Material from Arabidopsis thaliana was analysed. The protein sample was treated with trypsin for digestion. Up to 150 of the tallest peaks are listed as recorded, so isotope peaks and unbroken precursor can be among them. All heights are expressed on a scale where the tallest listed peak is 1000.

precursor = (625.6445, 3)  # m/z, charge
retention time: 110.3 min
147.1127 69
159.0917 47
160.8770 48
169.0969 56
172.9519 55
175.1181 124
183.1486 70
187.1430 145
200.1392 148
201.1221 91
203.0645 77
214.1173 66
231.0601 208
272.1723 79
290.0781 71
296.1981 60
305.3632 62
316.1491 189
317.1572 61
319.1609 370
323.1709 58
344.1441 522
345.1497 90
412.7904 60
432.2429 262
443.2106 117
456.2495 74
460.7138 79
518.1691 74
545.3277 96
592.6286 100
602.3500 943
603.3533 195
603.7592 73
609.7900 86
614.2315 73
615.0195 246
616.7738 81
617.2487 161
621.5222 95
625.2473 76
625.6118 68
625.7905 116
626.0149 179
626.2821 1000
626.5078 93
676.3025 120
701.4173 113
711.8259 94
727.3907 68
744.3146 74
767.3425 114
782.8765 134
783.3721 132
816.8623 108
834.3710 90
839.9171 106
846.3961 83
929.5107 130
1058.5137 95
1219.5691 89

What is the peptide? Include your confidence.
#1 DDLVTLC[Carbamidomethyl]ENNVGLLD[Carbamidomethyl]K [very likely]

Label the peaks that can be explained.
* 602.3500 = y5
* 344.1441 = b3
* 319.1609 = y2
* 432.2429 = y3
* 231.0601 = b2
* 603.3533 = y5 isotope
* 316.1491 = a3
* 929.5107 = y8
* 443.2106 = b4
* 701.4173 = y6
* 545.3277 = y4
* 201.1221 = internal VT
* 345.1497 = b3 isotope
* 609.7900 = y10^2
* 203.0645 = a2
* 456.2495 = y8-H2O^2
* 290.0781 = internal C[Carbamidomethyl]E
* 147.1127 = y1
* 214.1173 = internal NV

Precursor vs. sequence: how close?
Error +1.3 ppm vs. calculated m/z 625.6437.

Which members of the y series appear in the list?
y1, y2, y3, y4, y5, y6, y8 and y10.

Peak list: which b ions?
b2, b3 and b4.